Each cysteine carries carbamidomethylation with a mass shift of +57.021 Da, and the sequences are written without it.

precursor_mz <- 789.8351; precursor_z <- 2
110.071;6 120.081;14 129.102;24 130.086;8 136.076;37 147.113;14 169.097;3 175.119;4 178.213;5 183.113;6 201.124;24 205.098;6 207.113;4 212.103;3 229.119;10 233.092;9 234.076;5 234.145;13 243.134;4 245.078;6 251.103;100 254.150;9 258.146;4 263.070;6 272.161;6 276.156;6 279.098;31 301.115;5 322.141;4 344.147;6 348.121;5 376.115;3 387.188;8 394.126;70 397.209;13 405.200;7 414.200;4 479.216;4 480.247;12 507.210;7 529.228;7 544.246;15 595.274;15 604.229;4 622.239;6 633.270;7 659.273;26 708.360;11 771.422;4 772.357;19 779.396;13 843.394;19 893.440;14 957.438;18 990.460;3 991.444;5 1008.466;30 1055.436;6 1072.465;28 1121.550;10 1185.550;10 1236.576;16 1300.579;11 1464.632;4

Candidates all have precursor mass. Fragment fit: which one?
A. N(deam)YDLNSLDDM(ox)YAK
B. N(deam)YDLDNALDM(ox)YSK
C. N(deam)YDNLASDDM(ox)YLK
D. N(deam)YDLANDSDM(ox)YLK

Candidate B.

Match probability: 0.99
Ion assignments:
- 129.102: y1-H2O+
- 130.086: y1-NH3+
- 136.076: imm Y
- 147.113: y1+
- 201.124: internal-DL-CO
- 229.119: internal-DL
- 234.145: y2+
- 251.103: a2+
- 263.070: internal-DM(ox)
- 279.098: b2+
- 301.115: internal-DNA
- 344.147: internal-DLD
- 376.115: b3-H2O+
- 394.126: b3+
- 397.209: y3+
- 414.200: internal-LDNA
- 479.216: a4+
- 480.247: y4-CH4SO+
- 507.210: b4+
- 544.246: y4+
- 595.274: y5-CH4SO+
- 604.229: b5-H2O+
- 622.239: b5+
- 659.273: y5+
- 708.360: y6-CH4SO+
- 772.357: y6+
- 779.396: y7-CH4SO+
- 843.394: y7+
- 893.440: y8-CH4SO+
- 957.438: y8+
- 1008.466: y9-CH4SO+
- 1055.436: y9-NH3+
- 1072.465: y9+
- 1121.550: y10-CH4SO+
- 1185.550: y10+
- 1236.576: y11-CH4SO+
- 1300.579: y11+